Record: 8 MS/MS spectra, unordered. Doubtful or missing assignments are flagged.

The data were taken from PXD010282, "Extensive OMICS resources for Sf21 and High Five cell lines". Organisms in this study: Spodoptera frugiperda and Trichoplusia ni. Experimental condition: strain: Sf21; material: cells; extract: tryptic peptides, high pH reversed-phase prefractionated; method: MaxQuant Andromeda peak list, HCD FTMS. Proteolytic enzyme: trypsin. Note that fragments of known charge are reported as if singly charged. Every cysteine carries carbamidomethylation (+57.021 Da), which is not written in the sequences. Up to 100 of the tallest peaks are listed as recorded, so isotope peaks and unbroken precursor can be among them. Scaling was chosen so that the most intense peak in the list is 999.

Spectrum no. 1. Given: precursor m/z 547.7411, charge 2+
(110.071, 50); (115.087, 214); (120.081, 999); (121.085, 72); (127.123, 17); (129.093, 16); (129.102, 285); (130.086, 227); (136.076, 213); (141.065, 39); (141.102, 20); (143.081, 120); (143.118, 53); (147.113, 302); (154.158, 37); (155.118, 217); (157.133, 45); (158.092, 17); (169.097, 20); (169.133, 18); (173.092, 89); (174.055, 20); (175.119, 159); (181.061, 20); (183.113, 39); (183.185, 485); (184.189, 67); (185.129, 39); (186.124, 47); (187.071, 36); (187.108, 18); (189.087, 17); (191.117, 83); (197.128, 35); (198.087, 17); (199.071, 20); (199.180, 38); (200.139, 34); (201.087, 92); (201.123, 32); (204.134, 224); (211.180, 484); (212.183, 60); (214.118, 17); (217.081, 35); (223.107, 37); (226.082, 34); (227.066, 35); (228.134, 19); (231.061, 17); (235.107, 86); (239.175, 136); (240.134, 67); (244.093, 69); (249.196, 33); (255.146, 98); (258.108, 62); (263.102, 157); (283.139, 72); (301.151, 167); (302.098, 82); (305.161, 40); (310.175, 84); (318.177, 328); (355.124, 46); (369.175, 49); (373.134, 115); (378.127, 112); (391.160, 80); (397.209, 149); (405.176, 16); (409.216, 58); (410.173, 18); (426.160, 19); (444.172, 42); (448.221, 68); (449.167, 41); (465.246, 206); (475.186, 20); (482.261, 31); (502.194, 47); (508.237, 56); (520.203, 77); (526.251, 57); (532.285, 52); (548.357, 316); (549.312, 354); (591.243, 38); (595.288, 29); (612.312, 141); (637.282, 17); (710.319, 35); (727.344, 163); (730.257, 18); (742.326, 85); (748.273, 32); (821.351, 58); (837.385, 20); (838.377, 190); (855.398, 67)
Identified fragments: none made
Call: not identified

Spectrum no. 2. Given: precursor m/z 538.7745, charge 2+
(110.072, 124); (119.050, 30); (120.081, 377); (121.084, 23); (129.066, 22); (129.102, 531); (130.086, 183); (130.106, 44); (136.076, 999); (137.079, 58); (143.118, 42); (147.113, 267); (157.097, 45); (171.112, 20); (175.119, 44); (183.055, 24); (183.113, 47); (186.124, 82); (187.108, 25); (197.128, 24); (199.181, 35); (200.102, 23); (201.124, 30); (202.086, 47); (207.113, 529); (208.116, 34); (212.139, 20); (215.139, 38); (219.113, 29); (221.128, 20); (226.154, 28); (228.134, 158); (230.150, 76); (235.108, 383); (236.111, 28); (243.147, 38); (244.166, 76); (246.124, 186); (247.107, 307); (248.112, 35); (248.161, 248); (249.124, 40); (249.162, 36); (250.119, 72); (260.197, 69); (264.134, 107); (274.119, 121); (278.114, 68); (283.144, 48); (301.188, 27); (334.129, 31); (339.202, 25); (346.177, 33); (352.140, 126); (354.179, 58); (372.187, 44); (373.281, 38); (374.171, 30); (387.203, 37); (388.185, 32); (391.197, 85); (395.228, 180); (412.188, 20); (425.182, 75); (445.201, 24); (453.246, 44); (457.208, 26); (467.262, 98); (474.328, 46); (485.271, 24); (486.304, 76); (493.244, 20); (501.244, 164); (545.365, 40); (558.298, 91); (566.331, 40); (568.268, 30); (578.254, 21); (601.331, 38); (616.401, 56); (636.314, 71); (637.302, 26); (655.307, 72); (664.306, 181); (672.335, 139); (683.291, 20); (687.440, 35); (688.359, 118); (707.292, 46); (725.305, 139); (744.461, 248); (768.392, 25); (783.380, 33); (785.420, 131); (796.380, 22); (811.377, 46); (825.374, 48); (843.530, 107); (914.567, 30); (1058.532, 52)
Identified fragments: 120.081 = imm(F), 121.084 = imm(F) 13C, 129.102 = y1-H2O, 130.086 = y1-NH3, 130.106 = y1-H2O 13C, 136.076 = imm(Y), 137.079 = imm(Y) 13C, 147.113 = y1, 354.179 = b3-H2O, 372.187 = b3, 395.228 = y3, 412.188 = int. FYT, 457.208 = b7-NH3++, 501.244 = b4-H2O, 558.298 = y4, 664.306 = b5-H2O
Call: KQDFYTFK (speculative); alternatively KQDFYFTK (speculative)
Two adjacent residues could be the other way round.

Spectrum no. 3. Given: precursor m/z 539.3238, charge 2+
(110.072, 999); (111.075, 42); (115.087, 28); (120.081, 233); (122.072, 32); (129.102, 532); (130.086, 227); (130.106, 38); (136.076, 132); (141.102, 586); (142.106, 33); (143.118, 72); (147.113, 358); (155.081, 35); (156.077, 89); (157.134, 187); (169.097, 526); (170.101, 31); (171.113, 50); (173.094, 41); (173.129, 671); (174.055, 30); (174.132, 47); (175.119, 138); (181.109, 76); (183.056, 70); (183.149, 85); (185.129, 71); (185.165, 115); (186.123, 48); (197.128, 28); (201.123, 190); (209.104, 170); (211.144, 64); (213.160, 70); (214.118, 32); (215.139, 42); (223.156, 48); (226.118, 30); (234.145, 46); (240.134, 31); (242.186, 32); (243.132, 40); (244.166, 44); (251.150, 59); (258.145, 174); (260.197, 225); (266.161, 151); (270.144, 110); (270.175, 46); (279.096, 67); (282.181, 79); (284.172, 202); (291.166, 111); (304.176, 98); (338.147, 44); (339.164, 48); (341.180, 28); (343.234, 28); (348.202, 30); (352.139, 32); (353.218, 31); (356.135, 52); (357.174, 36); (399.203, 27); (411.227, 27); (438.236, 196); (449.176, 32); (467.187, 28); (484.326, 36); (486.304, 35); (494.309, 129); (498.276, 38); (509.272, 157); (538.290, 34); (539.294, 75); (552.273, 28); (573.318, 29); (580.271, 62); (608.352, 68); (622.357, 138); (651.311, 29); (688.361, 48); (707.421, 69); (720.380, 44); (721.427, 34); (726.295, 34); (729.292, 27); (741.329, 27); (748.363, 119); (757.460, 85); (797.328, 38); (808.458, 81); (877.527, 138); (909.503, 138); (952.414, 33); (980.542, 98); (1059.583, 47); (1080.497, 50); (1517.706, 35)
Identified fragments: 110.072 = imm(H), 111.075 = imm(H) 13C, 129.102 = y1-H2O, 130.086 = y1-NH3, 130.106 = y1-H2O 13C, 147.113 = y1, 173.129 = a2, 174.132 = a2 13C, 201.123 = b2, 240.134 = b3-H2O, 258.145 = b3, 266.161 = y2-H2O, 284.172 = y2, 348.202 = int. PLH, 353.218 = b4-H2O, 494.309 = y4, 608.352 = y5, 707.421 = y6, 877.527 = y8
Call: SLGLVNPLHK (good)
Order taken from the database: S1-L2, P7-L8

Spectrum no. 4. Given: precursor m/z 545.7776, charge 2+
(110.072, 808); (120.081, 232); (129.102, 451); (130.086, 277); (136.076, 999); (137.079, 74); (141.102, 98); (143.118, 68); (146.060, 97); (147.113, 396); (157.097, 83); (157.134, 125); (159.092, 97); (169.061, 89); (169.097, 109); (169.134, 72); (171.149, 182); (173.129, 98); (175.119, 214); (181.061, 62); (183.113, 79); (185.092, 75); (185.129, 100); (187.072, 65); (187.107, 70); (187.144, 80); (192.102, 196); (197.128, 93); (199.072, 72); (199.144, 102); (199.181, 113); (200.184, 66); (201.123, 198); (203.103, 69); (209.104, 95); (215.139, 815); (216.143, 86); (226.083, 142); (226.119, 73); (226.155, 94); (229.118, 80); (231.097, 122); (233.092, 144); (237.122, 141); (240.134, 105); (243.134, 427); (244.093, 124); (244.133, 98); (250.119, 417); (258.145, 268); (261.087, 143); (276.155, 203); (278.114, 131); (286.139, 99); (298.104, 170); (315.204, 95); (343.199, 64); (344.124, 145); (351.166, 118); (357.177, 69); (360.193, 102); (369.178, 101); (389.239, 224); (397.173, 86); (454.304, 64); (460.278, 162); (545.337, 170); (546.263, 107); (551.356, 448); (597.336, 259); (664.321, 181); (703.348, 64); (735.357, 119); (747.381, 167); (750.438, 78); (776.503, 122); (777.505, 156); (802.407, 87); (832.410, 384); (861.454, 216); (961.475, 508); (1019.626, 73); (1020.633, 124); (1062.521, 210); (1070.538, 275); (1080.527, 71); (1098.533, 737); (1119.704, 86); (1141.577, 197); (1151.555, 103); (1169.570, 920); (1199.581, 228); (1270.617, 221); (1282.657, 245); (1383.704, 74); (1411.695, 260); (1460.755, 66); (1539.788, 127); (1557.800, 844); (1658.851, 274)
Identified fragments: none made
Call: unidentified

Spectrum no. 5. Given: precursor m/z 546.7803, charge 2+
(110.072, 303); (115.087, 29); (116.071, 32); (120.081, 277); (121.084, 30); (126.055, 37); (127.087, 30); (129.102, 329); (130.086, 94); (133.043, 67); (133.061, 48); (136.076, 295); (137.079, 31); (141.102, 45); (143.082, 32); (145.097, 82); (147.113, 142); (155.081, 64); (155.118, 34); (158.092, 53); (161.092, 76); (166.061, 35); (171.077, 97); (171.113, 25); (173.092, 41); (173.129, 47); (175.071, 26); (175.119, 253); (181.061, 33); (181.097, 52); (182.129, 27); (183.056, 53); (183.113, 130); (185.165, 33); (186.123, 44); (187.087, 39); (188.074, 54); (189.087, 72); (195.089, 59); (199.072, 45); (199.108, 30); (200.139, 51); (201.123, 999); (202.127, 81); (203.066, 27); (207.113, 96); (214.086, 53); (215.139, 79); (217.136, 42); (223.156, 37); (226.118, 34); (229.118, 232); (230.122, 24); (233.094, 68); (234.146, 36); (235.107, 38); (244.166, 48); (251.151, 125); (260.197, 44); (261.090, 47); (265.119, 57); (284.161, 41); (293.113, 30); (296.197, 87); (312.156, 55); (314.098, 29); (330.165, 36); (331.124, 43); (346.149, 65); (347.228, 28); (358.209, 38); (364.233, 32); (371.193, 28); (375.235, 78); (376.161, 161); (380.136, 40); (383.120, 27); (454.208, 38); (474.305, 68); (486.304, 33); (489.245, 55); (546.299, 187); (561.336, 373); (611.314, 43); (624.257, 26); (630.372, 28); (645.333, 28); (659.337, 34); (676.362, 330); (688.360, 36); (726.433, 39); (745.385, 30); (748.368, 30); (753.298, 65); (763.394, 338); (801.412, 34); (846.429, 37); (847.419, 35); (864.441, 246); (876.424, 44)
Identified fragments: 158.092 = y1-NH3, 175.119 = y1, 201.123 = a2, 202.127 = a2 13C, 229.118 = b2, 230.122 = b2 13C, 312.156 = b3-H2O, 330.165 = b3, 358.209 = y3-NH3, 375.235 = y3, 474.305 = y4, 561.336 = y5, 659.337 = y6-NH3, 676.362 = y6, 745.385 = y7-H2O, 763.394 = y7, 846.429 = y8-H2O, 847.419 = y8-NH3, 864.441 = y8
Call: EVTSDSVLSR (fair)

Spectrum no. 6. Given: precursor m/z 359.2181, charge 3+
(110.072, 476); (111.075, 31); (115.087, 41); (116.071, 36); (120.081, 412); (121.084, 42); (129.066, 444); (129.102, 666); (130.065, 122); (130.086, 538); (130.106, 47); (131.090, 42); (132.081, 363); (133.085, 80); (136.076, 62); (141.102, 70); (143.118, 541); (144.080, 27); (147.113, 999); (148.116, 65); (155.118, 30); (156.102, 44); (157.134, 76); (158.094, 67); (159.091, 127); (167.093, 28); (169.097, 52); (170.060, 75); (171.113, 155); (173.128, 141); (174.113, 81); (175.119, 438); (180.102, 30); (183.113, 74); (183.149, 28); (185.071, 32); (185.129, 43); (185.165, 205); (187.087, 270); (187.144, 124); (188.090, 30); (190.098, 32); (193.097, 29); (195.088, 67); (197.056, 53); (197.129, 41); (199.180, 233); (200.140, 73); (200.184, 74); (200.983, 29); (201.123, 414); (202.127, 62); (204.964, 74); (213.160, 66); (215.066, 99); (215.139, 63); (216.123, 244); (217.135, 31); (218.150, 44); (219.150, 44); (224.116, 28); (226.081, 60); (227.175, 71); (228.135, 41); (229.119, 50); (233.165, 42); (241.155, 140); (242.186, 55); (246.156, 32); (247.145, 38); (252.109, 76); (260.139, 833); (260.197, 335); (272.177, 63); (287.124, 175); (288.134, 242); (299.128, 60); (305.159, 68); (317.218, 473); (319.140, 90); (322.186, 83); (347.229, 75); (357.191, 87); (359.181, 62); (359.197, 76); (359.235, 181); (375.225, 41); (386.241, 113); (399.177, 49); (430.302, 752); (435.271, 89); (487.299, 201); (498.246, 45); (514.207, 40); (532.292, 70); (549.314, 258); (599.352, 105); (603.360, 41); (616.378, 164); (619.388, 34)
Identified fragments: none made
Call: unidentified

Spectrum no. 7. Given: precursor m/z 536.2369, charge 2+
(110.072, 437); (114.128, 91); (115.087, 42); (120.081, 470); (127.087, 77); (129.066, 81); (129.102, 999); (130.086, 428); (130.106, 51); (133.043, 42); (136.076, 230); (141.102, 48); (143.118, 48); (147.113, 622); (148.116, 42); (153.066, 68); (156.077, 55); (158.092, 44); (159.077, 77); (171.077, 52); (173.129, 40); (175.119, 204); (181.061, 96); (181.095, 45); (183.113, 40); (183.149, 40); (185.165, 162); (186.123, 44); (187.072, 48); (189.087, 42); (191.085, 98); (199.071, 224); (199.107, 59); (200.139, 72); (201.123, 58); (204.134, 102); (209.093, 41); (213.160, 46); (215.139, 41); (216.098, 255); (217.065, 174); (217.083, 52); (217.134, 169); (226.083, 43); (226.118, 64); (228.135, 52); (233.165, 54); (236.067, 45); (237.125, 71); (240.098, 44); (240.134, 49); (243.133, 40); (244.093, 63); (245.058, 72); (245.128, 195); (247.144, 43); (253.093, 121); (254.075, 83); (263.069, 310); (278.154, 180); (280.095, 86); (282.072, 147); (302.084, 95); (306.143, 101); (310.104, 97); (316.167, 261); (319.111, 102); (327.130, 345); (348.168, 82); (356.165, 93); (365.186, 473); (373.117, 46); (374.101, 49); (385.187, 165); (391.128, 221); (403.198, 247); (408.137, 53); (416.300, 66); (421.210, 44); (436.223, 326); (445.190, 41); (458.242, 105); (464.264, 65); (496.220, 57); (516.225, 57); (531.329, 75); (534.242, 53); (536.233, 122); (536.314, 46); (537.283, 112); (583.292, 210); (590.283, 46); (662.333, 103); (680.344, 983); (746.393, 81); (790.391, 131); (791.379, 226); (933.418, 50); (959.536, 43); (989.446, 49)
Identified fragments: none made
Call: no peptide assigned

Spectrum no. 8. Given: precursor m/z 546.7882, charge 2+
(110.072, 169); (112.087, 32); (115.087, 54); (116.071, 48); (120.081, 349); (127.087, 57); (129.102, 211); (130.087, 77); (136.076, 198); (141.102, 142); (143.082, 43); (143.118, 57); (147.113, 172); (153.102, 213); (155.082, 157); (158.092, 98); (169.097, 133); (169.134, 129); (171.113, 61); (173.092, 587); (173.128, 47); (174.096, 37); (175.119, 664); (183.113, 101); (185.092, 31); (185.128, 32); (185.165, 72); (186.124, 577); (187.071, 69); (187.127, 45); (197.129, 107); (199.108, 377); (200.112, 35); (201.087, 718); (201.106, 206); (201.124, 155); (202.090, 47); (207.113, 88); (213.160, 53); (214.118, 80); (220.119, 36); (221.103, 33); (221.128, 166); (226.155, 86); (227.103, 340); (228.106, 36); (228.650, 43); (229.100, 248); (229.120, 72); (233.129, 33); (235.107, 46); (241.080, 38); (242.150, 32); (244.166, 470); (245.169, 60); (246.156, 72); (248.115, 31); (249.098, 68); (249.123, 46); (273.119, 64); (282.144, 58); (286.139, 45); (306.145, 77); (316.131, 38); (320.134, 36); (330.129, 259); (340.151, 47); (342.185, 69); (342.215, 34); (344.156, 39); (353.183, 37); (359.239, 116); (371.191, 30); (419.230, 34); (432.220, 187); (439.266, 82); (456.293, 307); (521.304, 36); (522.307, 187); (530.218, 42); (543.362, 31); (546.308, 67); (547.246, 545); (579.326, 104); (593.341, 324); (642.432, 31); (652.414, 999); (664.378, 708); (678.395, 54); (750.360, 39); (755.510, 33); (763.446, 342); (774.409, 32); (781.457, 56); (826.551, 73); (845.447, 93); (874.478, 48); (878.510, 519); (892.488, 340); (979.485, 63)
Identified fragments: 112.087 = imm(R-NH3), 136.076 = imm(Y), 158.092 = y1-NH3, 173.092 = a2, 174.096 = a2 13C, 175.119 = y1, 201.087 = b2, 202.090 = b2 13C, 242.150 = int. VAA, 246.156 = y2, 306.145 = int. AAY, 330.129 = b3, 342.215 = y3-NH3, 359.239 = y3, 371.191 = int. EVAA, 419.230 = int. AAYL, 522.307 = y4, 593.341 = y5, 664.378 = y6, 763.446 = y7, 874.478 = y8-H2O, 892.488 = y8
Call: AEEVAAYLAR (firm)
Order taken from the database: A1-E2